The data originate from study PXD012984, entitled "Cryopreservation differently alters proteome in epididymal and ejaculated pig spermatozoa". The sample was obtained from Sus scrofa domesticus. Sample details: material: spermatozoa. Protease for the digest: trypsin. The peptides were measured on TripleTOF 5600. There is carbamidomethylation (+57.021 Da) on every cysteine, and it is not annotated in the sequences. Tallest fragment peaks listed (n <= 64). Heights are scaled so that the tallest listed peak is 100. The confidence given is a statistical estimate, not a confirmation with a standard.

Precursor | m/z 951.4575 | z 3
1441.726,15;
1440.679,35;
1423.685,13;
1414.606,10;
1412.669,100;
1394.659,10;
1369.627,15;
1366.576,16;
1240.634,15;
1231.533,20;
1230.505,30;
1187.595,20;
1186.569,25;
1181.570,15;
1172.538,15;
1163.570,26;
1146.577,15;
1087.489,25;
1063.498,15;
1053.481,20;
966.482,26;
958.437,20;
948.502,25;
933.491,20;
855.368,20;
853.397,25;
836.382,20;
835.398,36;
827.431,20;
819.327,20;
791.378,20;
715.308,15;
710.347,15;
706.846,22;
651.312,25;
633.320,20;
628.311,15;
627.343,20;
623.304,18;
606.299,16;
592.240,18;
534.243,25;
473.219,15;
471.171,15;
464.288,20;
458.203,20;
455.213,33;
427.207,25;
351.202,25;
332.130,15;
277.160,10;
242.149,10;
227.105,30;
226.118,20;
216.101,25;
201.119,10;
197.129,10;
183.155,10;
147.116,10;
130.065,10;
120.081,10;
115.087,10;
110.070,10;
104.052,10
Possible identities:
- ELGDHVTTLSQMGAPEVEMAEYLFGK [90%]
Modified residues: none | Calculated monoisotopic mass: 2851.3408 Da | Precursor mass error: +3.4 ppm | Precursor neutral mass: 2851.351 Da | Residues the ladder does not order: E1-V6, S10-Q11, M12-G13, P15-E16, E18-M19, A20-E21, F24-K26
Peaks accounted for: 104.052 -> immonium M, 110.070 -> immonium H, 120.081 -> immonium F, 226.118 -> int. GAP, 351.202 -> y3, 427.207 -> b8(2+), 455.213 -> int. PEVE, 464.288 -> y4, 627.343 -> y5, 651.312 -> b6, 706.846 -> y12(2+), 827.431 -> y7, 835.398 -> b8-H2O, 836.382 -> y15(2+), 853.397 -> b8, 966.482 -> b9, 1087.489 -> y9, 1163.570 -> b11-H2O, 1181.570 -> b11, 1186.569 -> y10, 1369.627 -> b13, 1394.659 -> y12-H2O, 1412.669 -> y12, 1440.679 -> b14